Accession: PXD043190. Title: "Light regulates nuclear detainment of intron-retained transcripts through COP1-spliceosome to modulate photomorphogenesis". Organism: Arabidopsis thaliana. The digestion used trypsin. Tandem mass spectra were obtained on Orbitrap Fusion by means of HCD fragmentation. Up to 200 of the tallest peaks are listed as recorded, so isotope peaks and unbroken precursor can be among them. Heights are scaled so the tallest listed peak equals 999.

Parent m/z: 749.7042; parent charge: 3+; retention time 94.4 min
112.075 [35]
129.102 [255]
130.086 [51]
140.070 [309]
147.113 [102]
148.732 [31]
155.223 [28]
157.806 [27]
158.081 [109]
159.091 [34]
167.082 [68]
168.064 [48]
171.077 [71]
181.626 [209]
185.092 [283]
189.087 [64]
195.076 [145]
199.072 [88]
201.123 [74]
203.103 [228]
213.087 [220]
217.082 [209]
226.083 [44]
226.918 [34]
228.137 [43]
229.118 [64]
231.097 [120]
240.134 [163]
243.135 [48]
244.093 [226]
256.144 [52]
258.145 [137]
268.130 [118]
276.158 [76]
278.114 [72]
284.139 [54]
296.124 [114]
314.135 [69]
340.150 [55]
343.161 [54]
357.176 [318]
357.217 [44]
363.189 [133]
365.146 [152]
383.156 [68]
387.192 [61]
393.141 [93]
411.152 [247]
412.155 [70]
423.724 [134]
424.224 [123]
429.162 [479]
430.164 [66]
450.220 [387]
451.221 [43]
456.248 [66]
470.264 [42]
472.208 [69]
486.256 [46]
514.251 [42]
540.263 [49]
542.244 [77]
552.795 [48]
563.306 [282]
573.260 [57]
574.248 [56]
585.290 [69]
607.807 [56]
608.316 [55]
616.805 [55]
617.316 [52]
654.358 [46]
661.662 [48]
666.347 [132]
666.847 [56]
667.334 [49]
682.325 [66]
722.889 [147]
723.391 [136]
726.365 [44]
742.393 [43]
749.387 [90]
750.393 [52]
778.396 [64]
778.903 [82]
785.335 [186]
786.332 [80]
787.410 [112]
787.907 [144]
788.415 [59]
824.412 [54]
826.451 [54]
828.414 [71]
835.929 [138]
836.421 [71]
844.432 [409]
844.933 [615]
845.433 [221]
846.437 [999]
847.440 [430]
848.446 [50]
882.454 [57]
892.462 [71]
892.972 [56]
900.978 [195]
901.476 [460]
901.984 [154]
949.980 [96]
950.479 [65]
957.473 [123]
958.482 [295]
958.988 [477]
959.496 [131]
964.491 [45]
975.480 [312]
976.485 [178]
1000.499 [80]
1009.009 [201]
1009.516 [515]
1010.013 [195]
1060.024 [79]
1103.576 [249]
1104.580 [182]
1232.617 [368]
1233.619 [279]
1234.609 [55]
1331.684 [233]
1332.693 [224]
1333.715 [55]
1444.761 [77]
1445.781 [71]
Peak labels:
* 147.11 = y1+
* 276.16 = y2+
* 363.19 = y3+
* 450.22 = y4+
* 563.31 = y5+
* 846.44 = y7+
* 423.72 = y7++
* 975.48 = y8+
* 1103.58 = y9+
* 1232.62 = y10+
* 616.81 = y10++
* 1331.68 = y11+
* 666.35 = y11++
* 1444.76 = y12+
* 722.89 = y12++
* 787.41 = y13++
* 844.43 = y14++
* 900.98 = y15++
* 958.48 = y16++
* 1009.01 = y17++
* 231.10 = b2+
* 129.10 = y1-H2O+
* 130.09 = y1-NH3+
* 258.15 = y2-H2O+
* 957.47 = y8-H2O+
* 607.81 = y10-H2O++
* 778.40 = y13-H2O++
* 778.90 = y13-NH3++
* 835.93 = y14-NH3++
* 892.46 = y15-NH3++
* 949.98 = y16-NH3++
* 1000.50 = y17-NH3++
* 213.09 = b2-H2O+
* 314.14 = b3-H2O+
* 429.16 = b4-H2O+
* 542.24 = b5-H2O+
* 785.34 = b7-H2O+
* 203.10 = a2+
* 189.09 = TD-CO internal
* 199.07 = TD-H2O internal
* 201.12 = LS internal
* 217.08 = TD internal
* 226.08 = NE-H2O internal
* 229.12 = DL internal
* 243.14 = EL internal
* 244.09 = NE internal
* 256.14 = PW-CO internal
* 284.14 = PW internal
* 343.16 = DLN internal
* 357.18 = LNE internal
* 357.22 = VEK internal
* 456.25 = NELV internal
* 470.26 = LNEL internal
* 472.21 = DLNE internal
* 486.26 = VEKE internal
* 159.09 = imm(W)
* 424.22 = y7++ M+1
* 430.16 = b4-H2O+ M+1
* 451.22 = y4+ M+1
* 666.85 = y11++ M+1
* 723.39 = y12++ M+1
* 786.33 = b7-H2O+ M+1
* 787.91 = y13++ M+1
* 788.42 = y13++ M+2
* 844.93 = y14++ M+1
* 845.43 = y14++ M+2
* 847.44 = y7+ M+1
* 848.45 = y7+ M+2
* 950.48 = y16-NH3++ M+1
* 958.99 = y16++ M+1
* 959.50 = y16++ M+2
* 976.49 = y8+ M+1
* 1104.58 = y9+ M+1
* 1233.62 = y10+ M+1
* 1332.69 = y11+ M+1
Peptide: ETTDLNELVEKEPWLSSEK (prob. 99%)
Modified residues: none; Chemical formula: C98H155N23O37; Cleavages seen: 16 of 18; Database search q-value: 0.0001; Protein: ATP-citrate synthase alpha chain protein 1 (ACLA-1, Q9SGY2); Species: Arabidopsis thaliana; Measured neutral mass: 2246.091 Da; Peptide ends: one end was not made by the enzyme; Order taken from the database: E1-T2, P13-W14